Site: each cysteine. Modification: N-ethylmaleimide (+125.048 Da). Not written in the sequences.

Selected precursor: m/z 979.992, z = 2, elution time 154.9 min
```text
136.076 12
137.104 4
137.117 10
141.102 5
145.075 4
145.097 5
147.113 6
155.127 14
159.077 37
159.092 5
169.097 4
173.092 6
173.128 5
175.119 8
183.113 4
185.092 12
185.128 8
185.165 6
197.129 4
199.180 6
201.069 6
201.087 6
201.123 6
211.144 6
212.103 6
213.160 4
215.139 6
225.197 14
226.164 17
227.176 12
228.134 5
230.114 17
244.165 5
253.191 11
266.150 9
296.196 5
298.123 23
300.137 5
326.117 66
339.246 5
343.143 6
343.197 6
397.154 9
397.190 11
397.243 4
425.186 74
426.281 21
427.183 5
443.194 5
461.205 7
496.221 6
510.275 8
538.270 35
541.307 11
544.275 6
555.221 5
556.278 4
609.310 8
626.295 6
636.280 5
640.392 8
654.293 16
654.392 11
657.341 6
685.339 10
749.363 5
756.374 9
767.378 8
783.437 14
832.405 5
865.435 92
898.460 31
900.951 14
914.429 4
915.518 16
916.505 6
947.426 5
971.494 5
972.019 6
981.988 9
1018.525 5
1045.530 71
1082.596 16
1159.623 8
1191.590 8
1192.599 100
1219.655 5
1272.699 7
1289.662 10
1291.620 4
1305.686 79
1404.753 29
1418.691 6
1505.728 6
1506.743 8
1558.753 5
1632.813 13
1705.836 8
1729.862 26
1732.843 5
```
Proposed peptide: SAAPCVLFFDELDSIAK(+8)
Probability: 99%
Lower-ranked matches: none found
Modified residues: a heavy SILAC label on K17; Matched intensity: 70%; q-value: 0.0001; Measured neutral mass: 1957.969 Da; Order taken from the database: S1-A2
Labelled peaks:
mz,ion
137.117,y1-H2O+
141.102,int AP-CO
155.127,y1+
159.077,b2+
169.097,int AP
173.128,int SI-CO
183.113,int SI-H2O
185.128,int IA
185.165,int VL-CO
201.123,int SI
212.103,b3-H2O+
213.160,int VL
226.164,y2+
230.114,b3+
298.123,int PC-CO
326.117,int PC
339.246,y3+
397.154,int APC
425.186,int PCV
426.281,y4+
496.221,int APCV
538.270,int PCVL
541.307,y5+
555.221,b5+
626.295,a6+
636.280,b6-H2O+
654.293,b6+
654.392,y6+
685.339,int PCVLF
749.363,b7-H2O+
767.378,b7+
783.437,y7+
832.405,int PCVLFF
865.435,y14++
898.460,y8+
900.951,y15++
1045.530,y9+
1192.599,y10+
1305.686,y11+
1404.753,y12+
1632.813,y13+
1729.862,y14+

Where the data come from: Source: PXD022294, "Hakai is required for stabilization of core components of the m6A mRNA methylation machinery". The specimen is from Drosophila melanogaster. The study asks how the E3 ubiquitin ligase Hakai contributes to the m6A mRNA methyltransferase complex in Drosophila S2R+ cells. Proteome analyses compared Hakai-depleted cells with lacZ dsRNA control cells using SILAC forward and reverse label swaps, and label-free proteomes were acquired for control knockdowns. Recorded for this sample: strain: S2R+; material: cells; silac mix: Hakai knockdown (heavy) vs lacZ control knockdown (light), forward. Protease used: trypsin. Tandem mass spectra were obtained on Q Exactive Plus by means of HCD fragmentation.